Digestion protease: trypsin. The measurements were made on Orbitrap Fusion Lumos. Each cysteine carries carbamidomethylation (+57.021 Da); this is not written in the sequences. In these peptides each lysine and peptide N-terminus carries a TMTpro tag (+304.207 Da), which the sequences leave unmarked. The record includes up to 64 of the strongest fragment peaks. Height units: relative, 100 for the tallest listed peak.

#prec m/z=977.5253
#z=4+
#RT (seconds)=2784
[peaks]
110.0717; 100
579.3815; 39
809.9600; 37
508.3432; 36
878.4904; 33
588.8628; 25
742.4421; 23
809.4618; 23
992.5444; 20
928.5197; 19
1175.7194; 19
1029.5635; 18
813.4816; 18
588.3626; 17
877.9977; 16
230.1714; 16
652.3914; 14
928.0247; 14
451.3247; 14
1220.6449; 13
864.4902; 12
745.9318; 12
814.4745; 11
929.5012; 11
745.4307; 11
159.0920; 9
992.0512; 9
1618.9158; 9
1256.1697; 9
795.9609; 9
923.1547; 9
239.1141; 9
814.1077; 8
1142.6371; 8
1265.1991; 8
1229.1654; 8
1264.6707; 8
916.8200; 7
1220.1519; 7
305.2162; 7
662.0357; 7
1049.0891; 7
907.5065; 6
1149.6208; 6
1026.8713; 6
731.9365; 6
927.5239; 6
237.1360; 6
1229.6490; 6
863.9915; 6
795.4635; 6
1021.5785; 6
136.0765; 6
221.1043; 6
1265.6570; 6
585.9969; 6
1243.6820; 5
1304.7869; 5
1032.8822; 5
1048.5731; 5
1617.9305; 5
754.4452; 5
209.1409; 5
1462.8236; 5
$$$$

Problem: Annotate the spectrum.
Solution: imm H (110.0717) | imm Y (136.0765) | imm W (159.0920) | int HV-28 (209.1409) | int HT-18 (221.1043) | int HV (237.1360) | int HT (239.1141) | intact tag (305.2162) | y1 (451.3247) | y2 (508.3432) | y3 (579.3815) | b7^2+ (588.3626) | b8^2+ (652.3914) | y4 (742.4421) | b9^2+ (745.4307) | b9^2+ 13C (745.9318) | b10^2+ (809.4618) | b10^2+ 13C (809.9600) | y5 (813.4816) | b11^2+ (877.9977) | b12^2+ (927.5239) | y6 (928.5197) | b13^2+ (992.0512) | b13^2+ 13C (992.5444) | y7 (1029.5635) | b14^2+ (1048.5731) | y8 (1142.6371) | b16^2+ (1149.6208) | b7 (1175.7194) | b18-17^2+ (1220.1519) | b18-17^2+ 13C (1220.6449) | y9 (1243.6820) | b10 (1617.9305)

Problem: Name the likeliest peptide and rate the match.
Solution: YRPLILDQWQHVELSDGTAHTITDAYAGK 99%

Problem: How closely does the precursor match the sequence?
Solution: Calculation gives m/z 977.5213, hence an error of +4.1 ppm.